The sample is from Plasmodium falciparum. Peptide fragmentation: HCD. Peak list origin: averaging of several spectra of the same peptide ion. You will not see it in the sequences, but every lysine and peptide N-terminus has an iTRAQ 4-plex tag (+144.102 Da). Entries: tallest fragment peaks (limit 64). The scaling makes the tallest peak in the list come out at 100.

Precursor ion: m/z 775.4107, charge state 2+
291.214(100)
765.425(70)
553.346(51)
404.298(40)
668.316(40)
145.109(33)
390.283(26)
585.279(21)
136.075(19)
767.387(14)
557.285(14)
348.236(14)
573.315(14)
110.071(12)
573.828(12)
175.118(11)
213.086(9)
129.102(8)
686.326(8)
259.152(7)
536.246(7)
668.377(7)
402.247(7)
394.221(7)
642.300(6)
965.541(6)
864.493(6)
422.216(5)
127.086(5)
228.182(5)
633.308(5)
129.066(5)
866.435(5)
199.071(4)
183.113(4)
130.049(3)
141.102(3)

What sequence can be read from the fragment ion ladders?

Precursor: m/z 775.4107; charge: 2+; neutral mass: 1548.807 Da.

y ions, from the C-terminus, starting at water plus a proton (19.018):
y1 291.214: +272.196 = K(+144.10)
y2 390.283: +99.069 = V
y3 553.346: +163.063 = Y
y4 668.377: +115.031 = D
y5 765.425: +97.048 = P
y6 864.493: +99.068 = V
y7 965.541: +101.048 = T
Delta mass, final y ion to intact peptide (MH+): 584.27 = an unread stretch

b series, reading in from the N-terminus, initial value a proton (1.007):
b1 259.152: +258.145 = N with the terminal +144.10
b2 422.216: +163.064 = Y
b3 585.279: +163.063 = Y
b4 686.326: +101.047 = T

Calculated mass 1548.807 Da; matched peptide NYYTVPDYVK.

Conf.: near certain
What each peak is: 136.08 = imm Y, 145.11 = whole tag, 213.09 = int PD, 259.15 = b1, 291.21 = y1, 390.28 = y2, 394.22 = a2, 422.22 = b2, 553.35 = y3, 557.29 = a3, 585.28 = b3, 668.32 = b4-H2O, 668.38 = y4, 686.33 = b4, 765.43 = y5, 767.39 = b5-H2O, 864.49 = y6, 965.54 = y7